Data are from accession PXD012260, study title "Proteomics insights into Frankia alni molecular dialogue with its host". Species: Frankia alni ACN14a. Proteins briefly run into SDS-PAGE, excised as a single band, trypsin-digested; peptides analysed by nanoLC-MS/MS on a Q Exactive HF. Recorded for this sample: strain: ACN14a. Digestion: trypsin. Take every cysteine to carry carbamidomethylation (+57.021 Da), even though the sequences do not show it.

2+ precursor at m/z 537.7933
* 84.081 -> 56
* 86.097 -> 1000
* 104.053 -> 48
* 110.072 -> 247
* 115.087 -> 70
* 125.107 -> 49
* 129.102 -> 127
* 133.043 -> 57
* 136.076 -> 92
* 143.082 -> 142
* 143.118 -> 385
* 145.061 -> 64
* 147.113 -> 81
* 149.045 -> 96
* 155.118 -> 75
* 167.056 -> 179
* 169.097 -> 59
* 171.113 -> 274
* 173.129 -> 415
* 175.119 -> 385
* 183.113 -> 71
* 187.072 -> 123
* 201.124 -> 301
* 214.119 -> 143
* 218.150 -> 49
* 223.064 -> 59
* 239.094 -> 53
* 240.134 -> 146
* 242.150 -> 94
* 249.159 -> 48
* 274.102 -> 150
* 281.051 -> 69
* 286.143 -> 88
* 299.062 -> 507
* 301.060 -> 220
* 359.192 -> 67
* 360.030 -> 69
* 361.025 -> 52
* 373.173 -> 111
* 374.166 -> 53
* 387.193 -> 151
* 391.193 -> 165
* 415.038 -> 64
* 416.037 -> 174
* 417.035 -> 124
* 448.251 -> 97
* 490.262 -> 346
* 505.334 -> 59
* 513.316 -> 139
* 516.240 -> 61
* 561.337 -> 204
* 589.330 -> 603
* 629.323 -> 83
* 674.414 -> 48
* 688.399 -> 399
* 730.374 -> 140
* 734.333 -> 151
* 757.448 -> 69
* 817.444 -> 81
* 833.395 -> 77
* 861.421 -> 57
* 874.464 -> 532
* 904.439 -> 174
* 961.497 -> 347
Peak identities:
ion	m/z
y1 +R	175.119
y3 +SE	391.193
y4 +V	490.262
y5 +V	589.330
y6 +V	688.399
y7 +E	817.444
y8 +G	874.464
y9 +S	961.497
b2 +LS	201.124
y3-17	374.166
b2-18	183.113
b3-18	240.134
a2	173.129
int(SG)	145.061
int(GE)	187.072
int(SGE)	274.102
int(SGEV)	373.173
immonium L/I	86.097
Suggested sequence: LSGEVVVSER (almost certain, 99%)
Formula: C45H79N13O17 | Mass error: +0.3 ppm | Matched intensity: 49% | Cleavages seen: 8 of 9 | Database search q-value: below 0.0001 | Source protein: Sugar transport ATP-hydrolyzing subunit (Partial match) (FRAAL0961, Q0RS38) | Species: Frankia alni | Neutral mass: 1073.572 Da | Order not fixed by the main ion series: S8-E9
Further peaks fit a co-eluting peptide: AVAVDDESLR, 2+, precursor 537.77. Ions: b2 171.113, b3 242.150, y6 734.333, y7 833.395, y8 904.439